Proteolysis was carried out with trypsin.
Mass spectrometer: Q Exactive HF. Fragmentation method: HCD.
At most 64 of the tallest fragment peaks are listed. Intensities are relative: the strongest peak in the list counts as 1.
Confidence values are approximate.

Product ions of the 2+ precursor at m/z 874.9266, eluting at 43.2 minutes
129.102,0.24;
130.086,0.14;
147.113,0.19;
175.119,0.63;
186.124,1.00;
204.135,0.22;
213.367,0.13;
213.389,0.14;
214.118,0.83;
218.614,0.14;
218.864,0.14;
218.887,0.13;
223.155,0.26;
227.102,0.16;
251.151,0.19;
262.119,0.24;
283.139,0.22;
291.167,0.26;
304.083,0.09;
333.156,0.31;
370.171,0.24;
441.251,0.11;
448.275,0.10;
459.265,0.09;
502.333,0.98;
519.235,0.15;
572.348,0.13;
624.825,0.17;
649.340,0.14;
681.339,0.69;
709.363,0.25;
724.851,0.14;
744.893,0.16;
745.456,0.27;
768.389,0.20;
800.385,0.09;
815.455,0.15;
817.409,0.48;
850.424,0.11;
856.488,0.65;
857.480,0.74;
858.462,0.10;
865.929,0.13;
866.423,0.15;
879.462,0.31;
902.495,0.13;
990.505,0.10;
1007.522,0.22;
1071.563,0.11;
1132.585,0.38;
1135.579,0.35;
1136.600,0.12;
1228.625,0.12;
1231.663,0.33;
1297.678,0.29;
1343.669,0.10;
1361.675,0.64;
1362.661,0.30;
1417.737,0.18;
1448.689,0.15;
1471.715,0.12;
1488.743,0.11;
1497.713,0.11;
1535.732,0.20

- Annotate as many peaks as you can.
  y(1) 147.113; y(2) 204.135; y(3) 291.167; y(7) 709.363; y(9) 879.462; y(10) 1007.522; y(12) 1135.579; y(14) 1361.675; y(14)++ 681.339; y(15) 1448.689; y(15)++ 724.851; y(16) 1535.732; b(2) 214.118; y(1)-H2O 129.102; y(1)-NH3 130.086; y(10)-NH3 990.505; y(14)-CH4SO 1297.678; y(14)-H2O 1343.669; y(14)-CH4SO++ 649.340; b(3)-H2O 283.139; b(4)-H2O 370.171; a(2) 186.124; p-H2O++ 865.929; p-NH3++ 866.423

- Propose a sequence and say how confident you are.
  NVSSPEGAQGLM(+15.99)SALSGK, probability 99%